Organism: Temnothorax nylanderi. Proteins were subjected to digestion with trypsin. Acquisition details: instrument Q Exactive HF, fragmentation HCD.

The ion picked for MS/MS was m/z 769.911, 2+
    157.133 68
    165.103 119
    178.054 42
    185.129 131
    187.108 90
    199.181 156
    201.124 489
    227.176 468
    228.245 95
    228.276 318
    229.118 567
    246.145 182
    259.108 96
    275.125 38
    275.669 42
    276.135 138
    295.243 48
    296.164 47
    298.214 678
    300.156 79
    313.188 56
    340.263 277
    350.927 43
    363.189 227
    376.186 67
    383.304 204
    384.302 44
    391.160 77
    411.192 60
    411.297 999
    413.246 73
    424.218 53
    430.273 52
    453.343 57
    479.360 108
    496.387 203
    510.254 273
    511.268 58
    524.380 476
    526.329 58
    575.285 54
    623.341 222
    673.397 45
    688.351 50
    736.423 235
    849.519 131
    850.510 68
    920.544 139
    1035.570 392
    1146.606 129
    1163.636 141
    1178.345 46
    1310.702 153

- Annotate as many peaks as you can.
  {"y3+": 363.189, "y4+": 510.254, "y5+": 623.341, "y6+": 736.423, "y7+": 849.519, "y8+": 920.544, "y9+": 1035.570, "y10+": 1163.636, "y11+": 1310.702, "b2+": 229.118, "b3+": 376.186, "y10-NH3+": 1146.606, "a2+": 201.124, "ALL internal": 298.214, "DAL internal": 300.156, "FQD internal": 391.160, "ALLL internal": 411.297}

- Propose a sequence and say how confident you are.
  VEFQDALLLFSEK
P(correct): 0.99
Next best: none found

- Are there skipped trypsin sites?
  None were missed.

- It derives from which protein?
  Heat shock protein 60A-like (LOC112458118, A0A6J1Q6M1, Temnothorax curvispinosus), residues 232 to 244; it is shared, with other genes numbering 1.

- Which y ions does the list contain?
  y3, y4, y5, y6, y7, y8, y9, y10 and y11.